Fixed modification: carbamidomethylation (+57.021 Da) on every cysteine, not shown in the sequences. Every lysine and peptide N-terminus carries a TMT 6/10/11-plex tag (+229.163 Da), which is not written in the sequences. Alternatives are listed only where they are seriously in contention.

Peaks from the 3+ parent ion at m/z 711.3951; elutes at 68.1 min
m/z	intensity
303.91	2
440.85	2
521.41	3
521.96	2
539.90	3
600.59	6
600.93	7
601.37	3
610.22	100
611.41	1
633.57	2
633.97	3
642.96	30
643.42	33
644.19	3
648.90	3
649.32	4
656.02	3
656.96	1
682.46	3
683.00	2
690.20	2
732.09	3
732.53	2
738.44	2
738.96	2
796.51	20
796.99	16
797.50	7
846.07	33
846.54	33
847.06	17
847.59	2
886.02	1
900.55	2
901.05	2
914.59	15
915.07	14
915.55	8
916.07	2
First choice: IALETERPPQVEVHVW, probability 99%
Mods: only the fixed ones | Formula: C95[13C]4H155N24[15N]O27 | Error: +0.3 ppm | Explained intensity: 26% | Cleavages seen: 7 of 15 | Organism: Homo sapiens
Matched peaks: b7++ at 521.96; b10++ +PPQ at 683.00; b11++ +V at 732.53; b12++ +E at 796.99; b13++ +V at 846.54; b14++ +H at 915.07; b15+++ +V at 643.42

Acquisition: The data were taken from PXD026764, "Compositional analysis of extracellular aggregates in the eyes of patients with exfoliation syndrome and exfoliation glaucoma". The sample under study is from Homo sapiens. The sample: material: lens capsule; fraction: 23% acetonitrile elution step. The proteins had been digested by trypsin. Instrument: Orbitrap Fusion; fragmentation: CID. Low-resolution MS/MS; allow 0.5 m/z on fragment masses.